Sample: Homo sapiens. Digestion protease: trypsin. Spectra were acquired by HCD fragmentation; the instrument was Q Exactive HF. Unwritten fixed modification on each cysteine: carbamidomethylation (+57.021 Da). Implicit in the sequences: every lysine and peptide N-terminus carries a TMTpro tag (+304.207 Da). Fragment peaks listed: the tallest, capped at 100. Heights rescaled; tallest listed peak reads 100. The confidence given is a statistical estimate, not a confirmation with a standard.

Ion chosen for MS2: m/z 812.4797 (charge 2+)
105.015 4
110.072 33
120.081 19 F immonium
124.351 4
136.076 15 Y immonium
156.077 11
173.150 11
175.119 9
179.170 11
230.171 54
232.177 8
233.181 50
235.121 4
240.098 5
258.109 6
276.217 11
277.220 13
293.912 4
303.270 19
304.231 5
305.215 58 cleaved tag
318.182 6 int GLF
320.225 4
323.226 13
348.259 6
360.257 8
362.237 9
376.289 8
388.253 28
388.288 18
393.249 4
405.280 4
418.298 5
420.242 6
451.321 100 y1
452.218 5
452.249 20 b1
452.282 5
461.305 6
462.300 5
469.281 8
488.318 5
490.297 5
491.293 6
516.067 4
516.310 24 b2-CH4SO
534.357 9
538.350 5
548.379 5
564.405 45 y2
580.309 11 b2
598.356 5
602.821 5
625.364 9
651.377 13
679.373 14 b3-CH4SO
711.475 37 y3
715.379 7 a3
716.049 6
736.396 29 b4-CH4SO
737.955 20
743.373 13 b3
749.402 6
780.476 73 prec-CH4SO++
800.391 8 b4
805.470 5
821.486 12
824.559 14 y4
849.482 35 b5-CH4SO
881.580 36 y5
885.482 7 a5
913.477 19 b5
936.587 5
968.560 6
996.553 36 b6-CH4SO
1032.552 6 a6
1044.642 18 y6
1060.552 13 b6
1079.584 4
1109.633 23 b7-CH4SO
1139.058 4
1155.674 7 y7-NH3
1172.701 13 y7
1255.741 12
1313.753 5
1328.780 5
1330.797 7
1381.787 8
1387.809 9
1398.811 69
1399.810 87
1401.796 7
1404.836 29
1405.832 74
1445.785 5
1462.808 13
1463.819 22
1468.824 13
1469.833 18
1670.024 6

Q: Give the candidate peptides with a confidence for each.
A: M[+15.9949]QYGLFLK
Conf.: 99%